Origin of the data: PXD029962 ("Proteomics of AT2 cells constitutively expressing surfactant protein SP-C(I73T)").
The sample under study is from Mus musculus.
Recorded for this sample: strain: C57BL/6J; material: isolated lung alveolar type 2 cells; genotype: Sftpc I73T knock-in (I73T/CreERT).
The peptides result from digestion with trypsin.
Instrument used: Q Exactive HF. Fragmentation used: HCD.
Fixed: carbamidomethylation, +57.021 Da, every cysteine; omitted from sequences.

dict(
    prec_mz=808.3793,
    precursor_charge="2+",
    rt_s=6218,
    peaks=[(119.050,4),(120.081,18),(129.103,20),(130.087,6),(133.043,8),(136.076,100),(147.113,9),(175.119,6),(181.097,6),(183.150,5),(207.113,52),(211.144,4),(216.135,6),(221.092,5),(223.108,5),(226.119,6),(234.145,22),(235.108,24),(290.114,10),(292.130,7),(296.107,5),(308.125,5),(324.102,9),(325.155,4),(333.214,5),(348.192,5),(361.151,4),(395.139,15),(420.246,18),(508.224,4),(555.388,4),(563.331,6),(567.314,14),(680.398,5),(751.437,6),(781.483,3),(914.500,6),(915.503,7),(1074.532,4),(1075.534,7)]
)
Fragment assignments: 147.11: y1 +K; 234.15: y2 +S; 333.21: y3 +V; 420.25: y4 +S; 567.31: y5 +F; 680.40: y6 +L; 751.44: y7 +A; 914.50: y8 +Y; 1074.53: y9 +C; 235.11: b2 +AY; 292.13: b3 +G; 129.10: y1-H2O; 130.09: y1-NH3; 216.14: y2-H2O; 361.15: b4-H2O; 207.11: a2; 221.09: int(YG); 290.11: int(YGS-H2O); 296.11: int(YC-CO); 308.13: int(YGS); 324.10: int(YC); 348.19: int(YAL); 395.14: int(CYA); 508.22: int(CYAL); 120.08: Imm-F; 133.04: Imm-C(cam); 136.08: Imm-Y
Hits: {"AYGSYCYALFSVSK": 0.99}
Calculated monoisotopic mass: 1614.7388 Da; Precursor error: +3.2 ppm; Explained intensity: 85%; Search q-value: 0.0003; Protein match: Regenerating islet-derived protein 3-gamma (Reg3g, O09049); Taxon: Mus musculus; Order not shown by the fragments: A1-Y2, S4-Y5